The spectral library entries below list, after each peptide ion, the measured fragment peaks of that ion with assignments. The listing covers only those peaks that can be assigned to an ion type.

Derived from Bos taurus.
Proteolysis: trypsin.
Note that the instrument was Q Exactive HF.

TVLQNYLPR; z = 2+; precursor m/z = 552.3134
84.045;3[immonium Q-NH3] 86.097;45[immonium L/I] 101.071;7[immonium Q] 136.075;4[immonium Y] 173.128;100[a2] 175.119;7[y1] 201.123;53[b2] 242.149;16[int. LQ] 255.145;5[y2-NH3] 272.171;25[y2]
314.206;5[b3] 385.256;10[y3] 488.247;6[int. NYLP] 548.318;11[y4] 662.360;41[y5] 773.395;8[y6-NH3] 790.419;28[y6] 903.502;42[y7]
Assignment confidence: 0.99

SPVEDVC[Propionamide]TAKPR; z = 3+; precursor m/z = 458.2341
157.097;100[a2] 175.119;26[y1] 185.092;54[b2] 272.172;48[y2] 373.703;32[y6²⁺] 423.237;41[y7²⁺] 429.224;83[y11³⁺] 471.304;35[y4] 480.749;36[y8²⁺] 536.266;44[y9-H2O²⁺]
545.271;96[y9²⁺] 572.353;51[y5] 594.806;81[y10²⁺] 746.395;59[y6] 960.494;26[y8]
Assignment confidence: 0.99

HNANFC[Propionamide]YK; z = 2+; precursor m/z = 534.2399
84.081;8[immonium K-NH3] 110.071;100[immonium H] 120.081;2[immonium F] 129.102;14[y1-H2O] 130.086;8[y1-NH3] 136.076;15[immonium Y] 147.113;14[y1] 235.082;7[b2-NH3] 252.109;25[b2] 305.136;3[b3-H2O]
310.176;9[y2] 437.191;3[b4] 447.199;2[int. NANF] 484.222;9[y3] 525.237;2[p-H2O²⁺] 525.729;6[p-NH3²⁺] 556.265;2[a5] 584.256;11[b5] 631.287;5[y4] 745.324;4[y5]
758.306;6[b6] 816.368;15[y6] 913.394;2[y7-NH3] 921.370;2[b7] 930.413;17[y7]
Assignment confidence: 0.99